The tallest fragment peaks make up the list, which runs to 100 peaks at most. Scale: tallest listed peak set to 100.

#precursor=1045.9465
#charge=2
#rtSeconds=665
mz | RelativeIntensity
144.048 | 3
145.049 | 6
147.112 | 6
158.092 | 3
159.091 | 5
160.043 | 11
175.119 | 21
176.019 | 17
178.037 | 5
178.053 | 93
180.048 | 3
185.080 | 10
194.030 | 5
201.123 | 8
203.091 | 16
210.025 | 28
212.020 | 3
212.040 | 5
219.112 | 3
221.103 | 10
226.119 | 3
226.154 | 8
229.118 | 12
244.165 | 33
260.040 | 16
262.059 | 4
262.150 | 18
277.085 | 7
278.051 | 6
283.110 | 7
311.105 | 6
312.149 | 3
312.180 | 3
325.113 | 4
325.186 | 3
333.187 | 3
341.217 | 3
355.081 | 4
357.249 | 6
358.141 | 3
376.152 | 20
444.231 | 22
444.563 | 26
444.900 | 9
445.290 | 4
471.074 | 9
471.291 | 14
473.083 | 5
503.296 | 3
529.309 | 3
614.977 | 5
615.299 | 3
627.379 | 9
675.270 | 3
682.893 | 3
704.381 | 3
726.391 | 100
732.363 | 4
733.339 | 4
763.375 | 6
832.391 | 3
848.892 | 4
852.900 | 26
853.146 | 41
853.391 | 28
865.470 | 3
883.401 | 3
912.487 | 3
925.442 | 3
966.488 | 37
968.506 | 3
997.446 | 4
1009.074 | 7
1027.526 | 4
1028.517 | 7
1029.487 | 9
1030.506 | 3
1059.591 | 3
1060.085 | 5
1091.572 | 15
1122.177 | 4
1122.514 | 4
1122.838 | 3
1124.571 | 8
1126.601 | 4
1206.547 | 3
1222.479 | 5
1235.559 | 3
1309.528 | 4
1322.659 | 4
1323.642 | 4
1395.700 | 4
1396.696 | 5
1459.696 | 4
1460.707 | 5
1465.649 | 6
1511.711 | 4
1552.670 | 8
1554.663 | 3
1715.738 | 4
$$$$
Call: VEM(ox)YSGSDDDDDFNKLPK [90%]
PTMs: oxidation on M3; Elemental formula: C88H131N21O36S; Intensity explained: 12%; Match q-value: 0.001; Protein: Eukaryotic translation initiation factor 5B (EIF5B, O60841); Protein positions: 131-148; Neutral mass: 2089.878 Da
Annotation:
147.112	y1+
201.123	a2+
226.154	y2-H2O+
229.118	b2+
244.165	y2+
357.249	y3+
358.141	b3-H2O+
376.152	b3+
1465.649	y13+
1552.670	y14+
1715.738	y15+

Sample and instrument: Sample origin: Homo sapiens. Recorded for this sample: strain: 786-O; material: cell lysate immunoprecipitate; health: clear cell renal cell carcinoma; treatment: MG132; time: 6 h; extract: anti-WRNIP1 immunoprecipitation. Peptides were generated by digestion with trypsin. Precursors were fragmented using HCD; instrument: Q Exactive HF.